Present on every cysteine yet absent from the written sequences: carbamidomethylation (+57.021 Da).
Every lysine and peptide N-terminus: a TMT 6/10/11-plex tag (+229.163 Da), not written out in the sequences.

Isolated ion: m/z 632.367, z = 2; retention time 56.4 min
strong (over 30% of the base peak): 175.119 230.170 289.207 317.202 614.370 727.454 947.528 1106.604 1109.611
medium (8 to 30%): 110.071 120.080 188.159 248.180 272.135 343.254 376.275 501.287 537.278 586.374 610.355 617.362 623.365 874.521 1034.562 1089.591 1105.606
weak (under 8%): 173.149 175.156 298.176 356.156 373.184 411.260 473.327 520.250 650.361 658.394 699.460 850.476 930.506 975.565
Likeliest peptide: SPSLIFTNR (prob. 0.99)
PTMs: only the fixed ones; Elemental formula: C54[13C]4H95N14[15N]O16; Calculated monoisotopic mass: 1262.7186 Da; Share of listed intensity explained: 68%; Backbone bonds with an ion: 8 of 8; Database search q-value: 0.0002; Precursor neutral mass: 1262.719 Da
Peak assignments: 230.170: tag ion; 947.528: y8; 614.370: b4; 317.202: b1; 727.454: b5; 175.119: y1; 289.207: a1; 623.365: prec-H2O++; 120.080: imm F; 272.135: y2-NH3; 874.521: b6; 586.374: a4; 501.287: b3; 537.278: y4; 650.361: y5; 850.476: y7; 298.176: int PSL; 699.460: a5; 373.184: y3-NH3; 975.565: b7; 411.260: int PSLI; 520.250: y4-NH3; 930.506: y8-NH3

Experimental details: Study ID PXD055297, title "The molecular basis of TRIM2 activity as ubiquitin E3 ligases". Species in the dataset: Homo sapiens and Mus musculus. Sample details: method: TMT isobaric labelling, high pH reversed-phase fractionation, nanoLC-MS/MS DDA; fraction: fraction 3. The proteins were cleaved with trypsin. Fragmentation method: HCD.